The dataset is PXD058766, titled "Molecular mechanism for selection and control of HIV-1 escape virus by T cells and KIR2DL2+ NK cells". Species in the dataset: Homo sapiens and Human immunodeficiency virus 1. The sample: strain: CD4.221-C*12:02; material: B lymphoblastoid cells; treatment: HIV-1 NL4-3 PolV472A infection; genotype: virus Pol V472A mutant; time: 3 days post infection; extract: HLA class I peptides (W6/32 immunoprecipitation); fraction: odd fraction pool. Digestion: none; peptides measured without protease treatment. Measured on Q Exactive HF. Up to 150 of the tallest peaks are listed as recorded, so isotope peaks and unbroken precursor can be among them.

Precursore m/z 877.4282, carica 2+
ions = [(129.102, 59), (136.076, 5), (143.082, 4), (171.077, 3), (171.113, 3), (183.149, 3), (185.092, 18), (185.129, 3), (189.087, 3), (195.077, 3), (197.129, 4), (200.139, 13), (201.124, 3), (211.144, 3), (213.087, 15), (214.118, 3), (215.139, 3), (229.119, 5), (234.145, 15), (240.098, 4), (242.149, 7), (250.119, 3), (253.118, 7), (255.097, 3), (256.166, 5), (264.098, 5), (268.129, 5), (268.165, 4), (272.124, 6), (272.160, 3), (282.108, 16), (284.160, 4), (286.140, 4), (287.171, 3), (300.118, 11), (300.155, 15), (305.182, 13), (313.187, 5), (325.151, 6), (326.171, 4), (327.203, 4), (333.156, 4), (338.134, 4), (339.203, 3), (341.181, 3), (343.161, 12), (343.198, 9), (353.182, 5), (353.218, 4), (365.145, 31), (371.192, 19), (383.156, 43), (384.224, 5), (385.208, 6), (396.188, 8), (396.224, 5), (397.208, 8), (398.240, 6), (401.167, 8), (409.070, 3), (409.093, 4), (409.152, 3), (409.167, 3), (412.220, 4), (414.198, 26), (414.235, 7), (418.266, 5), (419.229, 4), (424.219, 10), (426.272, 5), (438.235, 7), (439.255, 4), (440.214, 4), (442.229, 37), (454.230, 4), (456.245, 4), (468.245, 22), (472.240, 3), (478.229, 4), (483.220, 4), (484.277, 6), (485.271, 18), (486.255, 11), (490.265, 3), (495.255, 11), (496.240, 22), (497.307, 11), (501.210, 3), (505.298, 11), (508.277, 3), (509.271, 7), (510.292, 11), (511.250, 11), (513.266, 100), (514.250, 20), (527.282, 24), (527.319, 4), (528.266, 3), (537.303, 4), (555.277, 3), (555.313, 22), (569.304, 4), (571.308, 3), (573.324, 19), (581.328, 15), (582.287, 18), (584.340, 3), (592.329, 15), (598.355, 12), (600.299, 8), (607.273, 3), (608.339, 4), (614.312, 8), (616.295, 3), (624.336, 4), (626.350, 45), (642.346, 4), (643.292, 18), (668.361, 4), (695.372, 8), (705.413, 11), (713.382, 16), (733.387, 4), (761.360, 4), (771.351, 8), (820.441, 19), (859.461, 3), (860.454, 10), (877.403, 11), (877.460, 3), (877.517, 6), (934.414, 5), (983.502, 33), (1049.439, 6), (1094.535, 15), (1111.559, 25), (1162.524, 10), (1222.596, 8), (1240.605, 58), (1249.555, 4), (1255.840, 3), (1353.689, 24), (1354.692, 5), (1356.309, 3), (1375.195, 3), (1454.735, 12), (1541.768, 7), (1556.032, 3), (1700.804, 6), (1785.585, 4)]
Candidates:
1. DPSTLEQYDLSSLAKS (99%)
Mods: none; Calculated mass: 1752.8418 Da; Mass error: +0.0 ppm; Intensity explained: 37%; Bond coverage: 13 of 15; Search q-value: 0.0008; Protein: Cation-independent mannose-6-phosphate receptor (IGF2R, P11717); Protein's organism: Homo sapiens; Order not fixed by the main ion series: D1-P2, K15-S16
What each peak is: 136.076 = immonium Y, 185.092 = a2, 195.077 = b2-H2O, 213.087 = b2, 234.145 = y2, 268.129 = internal PST-H2O, 272.124 = a3, 272.160 = internal SLA, 282.108 = b3-H2O, 286.140 = internal PST, 287.171 = y3-H2O, 300.118 = b3, 305.182 = y3, 353.182 = internal LEQ-H2O, 371.192 = internal LEQ, 383.156 = b4-H2O, 401.167 = b4, 418.266 = y4, 472.240 = internal TLEQ, 486.255 = a5, 496.240 = b5-H2O, 505.298 = y5, 514.250 = b5, 528.266 = internal PSTLE, 592.329 = y6, 643.292 = b6, 705.413 = y7, 771.351 = b7, 820.441 = y8, 934.414 = b8, 983.502 = y9, 1049.439 = b9, 1094.535 = y10-NH3, 1111.559 = y10, 1162.524 = b10, 1222.596 = y11-H2O, 1240.605 = y11, 1249.555 = b11, 1353.689 = y12, 1354.692 = y12 isotope, 1454.735 = y13, 1541.768 = y14